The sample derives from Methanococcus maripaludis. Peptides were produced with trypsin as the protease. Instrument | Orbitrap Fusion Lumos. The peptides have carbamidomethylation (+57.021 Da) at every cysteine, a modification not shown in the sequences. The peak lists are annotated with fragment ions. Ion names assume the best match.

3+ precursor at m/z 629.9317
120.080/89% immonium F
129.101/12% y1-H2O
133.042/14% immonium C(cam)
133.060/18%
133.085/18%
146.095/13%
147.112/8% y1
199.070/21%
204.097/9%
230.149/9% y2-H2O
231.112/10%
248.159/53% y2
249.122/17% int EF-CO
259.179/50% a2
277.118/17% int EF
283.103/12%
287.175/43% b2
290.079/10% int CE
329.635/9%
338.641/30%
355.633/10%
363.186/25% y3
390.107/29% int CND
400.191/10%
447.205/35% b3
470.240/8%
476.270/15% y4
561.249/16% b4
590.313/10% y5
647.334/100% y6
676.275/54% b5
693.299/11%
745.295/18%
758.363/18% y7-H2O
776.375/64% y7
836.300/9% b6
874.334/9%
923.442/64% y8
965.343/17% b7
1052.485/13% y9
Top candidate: (+26.02)-IFCNDCEFEGNLDTK - 0.90
PTMs: an acetaldehyde adduct on the N-terminus | Monoisotopic mass: 1886.7815 Da | Precursor error: -4.4 ppm | Matched intensity: 79% | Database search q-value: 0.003 | Residues whose order the peaks leave open: I1-F2